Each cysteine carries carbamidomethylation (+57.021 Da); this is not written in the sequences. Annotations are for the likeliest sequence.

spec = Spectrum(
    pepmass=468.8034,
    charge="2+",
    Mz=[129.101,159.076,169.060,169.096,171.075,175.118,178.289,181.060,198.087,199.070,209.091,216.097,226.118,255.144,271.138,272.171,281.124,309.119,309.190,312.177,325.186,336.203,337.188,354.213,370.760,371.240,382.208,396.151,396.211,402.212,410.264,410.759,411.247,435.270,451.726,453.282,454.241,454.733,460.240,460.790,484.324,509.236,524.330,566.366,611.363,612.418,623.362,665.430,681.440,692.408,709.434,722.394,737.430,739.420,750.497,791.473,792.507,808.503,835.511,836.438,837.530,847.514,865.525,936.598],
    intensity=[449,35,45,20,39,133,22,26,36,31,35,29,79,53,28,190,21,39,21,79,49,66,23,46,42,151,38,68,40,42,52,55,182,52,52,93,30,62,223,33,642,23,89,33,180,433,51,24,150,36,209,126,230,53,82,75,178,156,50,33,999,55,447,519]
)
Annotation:
a(2)+: 169.096
y(1)+: 175.118
y(2)-NH3+: 255.144
y(2)+: 272.171
b(3)+: 325.186
y(3)-NH3+: 354.213
y(6)++: 370.760
y(3)+: 371.240
y(7)-H2O++: 410.264
y(7)-NH3++: 410.759
b(4)-H2O+: 435.270
b(4)+: 453.282
y(4)+: 484.324
b(5)+: 566.366
y(5)+: 612.418
b(6)+: 665.430
y(7)+: 837.530
prec+: 936.598
Call: VD[-18.0106]KKIVPR (90%)
Modified residues: dehydration on D2; Chemical formula: C43H77N13O10; Precursor error: +0.7 ppm; Explained intensity: 47%; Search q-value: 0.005; Precursor neutral mass: 935.592 Da; Order not fixed by the main ion series: none

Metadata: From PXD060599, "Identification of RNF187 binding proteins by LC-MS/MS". The sample was sourced from Homo sapiens. Experimental condition: strain: human spermatogonial stem cell line; material: cell lysate immunoprecipitate; treatment: GFP control (anti-Flag IP); genotype: GFP control plasmid; medium: DMEM/F-12 with 10% FBS; extract: anti-Flag immunoprecipitation, in-gel tryptic digest. The protease here was trypsin. Instrument of acquisition: Orbitrap Fusion Lumos. The software merged each recognised isotope cluster into one peak at charge 1.